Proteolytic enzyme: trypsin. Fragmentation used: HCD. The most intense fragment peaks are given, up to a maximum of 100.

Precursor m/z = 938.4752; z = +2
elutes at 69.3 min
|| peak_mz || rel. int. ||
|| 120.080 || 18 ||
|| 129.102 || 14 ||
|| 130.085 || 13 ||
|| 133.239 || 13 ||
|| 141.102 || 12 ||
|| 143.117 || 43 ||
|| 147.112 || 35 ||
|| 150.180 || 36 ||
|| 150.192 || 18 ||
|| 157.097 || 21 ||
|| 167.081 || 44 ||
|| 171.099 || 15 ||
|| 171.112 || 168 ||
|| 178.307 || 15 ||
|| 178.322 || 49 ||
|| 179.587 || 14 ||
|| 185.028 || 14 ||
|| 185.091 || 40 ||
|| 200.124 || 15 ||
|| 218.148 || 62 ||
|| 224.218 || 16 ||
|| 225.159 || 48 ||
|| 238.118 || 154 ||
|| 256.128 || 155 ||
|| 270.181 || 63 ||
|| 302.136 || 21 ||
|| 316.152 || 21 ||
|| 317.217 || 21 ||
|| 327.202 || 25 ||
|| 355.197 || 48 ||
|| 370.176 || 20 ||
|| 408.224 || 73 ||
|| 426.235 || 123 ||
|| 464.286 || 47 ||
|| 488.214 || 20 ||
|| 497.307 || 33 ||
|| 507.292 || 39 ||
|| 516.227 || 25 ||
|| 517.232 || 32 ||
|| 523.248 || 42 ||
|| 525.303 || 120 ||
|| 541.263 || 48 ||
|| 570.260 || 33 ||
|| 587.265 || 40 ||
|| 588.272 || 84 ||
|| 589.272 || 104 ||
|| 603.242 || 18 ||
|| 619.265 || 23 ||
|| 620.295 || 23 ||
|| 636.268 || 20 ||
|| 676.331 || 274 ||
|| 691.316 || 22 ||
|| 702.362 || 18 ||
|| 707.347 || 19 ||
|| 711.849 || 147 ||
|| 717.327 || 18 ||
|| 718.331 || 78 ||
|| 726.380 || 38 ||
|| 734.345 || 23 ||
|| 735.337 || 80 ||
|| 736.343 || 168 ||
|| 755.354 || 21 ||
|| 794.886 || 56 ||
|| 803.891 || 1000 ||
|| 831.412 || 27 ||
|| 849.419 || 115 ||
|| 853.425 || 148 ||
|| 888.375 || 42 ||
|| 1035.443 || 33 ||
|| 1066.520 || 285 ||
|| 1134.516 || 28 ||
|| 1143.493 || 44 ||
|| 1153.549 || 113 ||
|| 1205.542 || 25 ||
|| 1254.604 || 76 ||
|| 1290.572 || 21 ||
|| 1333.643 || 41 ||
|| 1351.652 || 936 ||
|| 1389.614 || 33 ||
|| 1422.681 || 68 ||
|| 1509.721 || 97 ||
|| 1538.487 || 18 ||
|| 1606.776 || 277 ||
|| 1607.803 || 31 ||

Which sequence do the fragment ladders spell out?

At charge 2+, a precursor m/z of 938.4752 gives a neutral mass of 1874.936 Da.

Reading from the C-terminal end, the y series starts at water plus a proton (19.018):
y1 147.112: +128.094 = K
y2 218.148: +71.036 = A
y3 317.217: +99.069 = V
y4 464.286: +147.069 = F
y6 726.380: +262.094 = perhaps D + F, or M + M (order unknown)
y 1066.520: +340.140 = a stretch that the mass alone does not identify
y 1153.549: +87.029 = S
y 1254.604: +101.055 = T
y 1351.652: +97.048 = P
y 1422.681: +71.029 = A
y 1509.721: +87.040 = S
y 1606.776: +97.055 = P
Step from the last y ion to MH+: 269.17 = perhaps L/I + R (order unknown)

The b ions, taken from the N-terminus, build up from a proton (1.007):
b2 171.112: +170.105 = perhaps A + V, or G + L/I (order unknown)
b3 270.181: +99.069 = V
b 525.303: +255.122 = a stretch that the mass alone does not identify

Partial sequence: <170.105>VPSAPTS<340.140><262.094>FVAK.

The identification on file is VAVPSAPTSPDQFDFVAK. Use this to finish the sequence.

Gap 170.105 -> VA (170.106)
Gap 340.140 -> PDQ (340.138)
Gap 262.094 -> FD (262.095)
Total: 1874.941 Da calculated, 1874.936 Da from the precursor.

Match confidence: 0.99
Explained peaks:
803.891  y15++
1351.652  y12+
1066.520  y9+
1606.776  y15+
676.331  y12++
171.112  b2+
256.128  int. PSA
238.118  int. PSA-H2O
853.425  y16++
711.849  y13++
525.303  b6+
1153.549  y10+
1509.721  y14+
1254.604  y11+
1422.681  y13+
270.181  b3+
218.148  y2+
794.886  y15-H2O++
355.197  int. AVPS
541.263  int. PSAPTS
464.286  y4+
167.081  int. PS-H2O
143.117  a2+
1333.643  y12-H2O+
185.091  int. PS
507.292  b6-H2O+
726.380  y6+
147.112  y1+
497.307  a6+
317.217  y3+
157.097  int. PS-CO
488.214  int. PDQF
603.242  int. PDQFD
120.080  F immonium
129.102  y1-H2O+
130.085  y1-NH3+